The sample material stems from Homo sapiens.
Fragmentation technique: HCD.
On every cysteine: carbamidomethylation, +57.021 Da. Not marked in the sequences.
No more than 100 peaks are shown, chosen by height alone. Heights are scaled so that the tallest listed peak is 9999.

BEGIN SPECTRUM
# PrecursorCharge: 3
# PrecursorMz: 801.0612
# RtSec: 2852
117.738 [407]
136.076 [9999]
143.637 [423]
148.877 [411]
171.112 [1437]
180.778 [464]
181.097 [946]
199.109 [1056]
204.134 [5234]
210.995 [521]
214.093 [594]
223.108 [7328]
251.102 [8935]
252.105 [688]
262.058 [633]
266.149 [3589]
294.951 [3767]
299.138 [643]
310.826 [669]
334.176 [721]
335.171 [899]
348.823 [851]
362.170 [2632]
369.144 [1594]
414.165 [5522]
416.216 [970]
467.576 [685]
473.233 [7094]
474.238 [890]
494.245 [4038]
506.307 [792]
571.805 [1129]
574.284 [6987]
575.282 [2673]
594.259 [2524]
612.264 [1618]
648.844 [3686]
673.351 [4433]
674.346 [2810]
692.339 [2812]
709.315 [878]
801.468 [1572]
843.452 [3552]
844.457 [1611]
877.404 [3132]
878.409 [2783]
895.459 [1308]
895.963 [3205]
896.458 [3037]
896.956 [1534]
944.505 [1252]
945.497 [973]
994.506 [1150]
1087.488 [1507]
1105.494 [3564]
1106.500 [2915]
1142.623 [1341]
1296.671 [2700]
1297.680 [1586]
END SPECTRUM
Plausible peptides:
1. SYYPTPPAPMPGPTTGLVTGPDGK: very high
Modified residues: none | Formula: C109H165N25O34S | Theoretical neutral mass: 2400.1671 Da | Cleavages seen: 14 of 23 | Source protein: Lipopolysaccharide-induced tumor necrosis factor-alpha factor (LITAF, Q99732) | Organism: Homo sapiens | Stretches of unproven order: S1-Y2, P4-T5, P7-A8, P9-M10, P11-G12, P13-T14, G16-L17, P21-D22, G23-K24
Peak labels: Y immonium 136.076 | b2 251.102 | a2 223.108 | y5 473.233 | y6 574.284 | b3 414.165 | y2 204.134 | y7 673.351 | int. PPAPM 494.245 | y14^2+ 648.844 | int. PPA 266.149 | b10 1105.494 | y9 843.452 | b8 877.404 | b10 iso1 1106.500 | b8 iso1 878.409 | y14 1296.671 | y6 iso1 575.282 | int. YPT 362.170 | b5-H2O 594.259 | b5 612.264 | y9 iso1 844.457 | y14 iso1 1297.680 | b10-H2O 1087.488 | int. GL 171.112 | y12 1142.623 | y19^2+ 895.459 | y10 944.505 | y21^2+ 994.506 | y12^2+ 571.805 | int. PT 199.109 | y4 416.216 | int. PT-H2O 181.097 | y5 iso1 474.238 | b6 709.315 | b2 iso1 252.105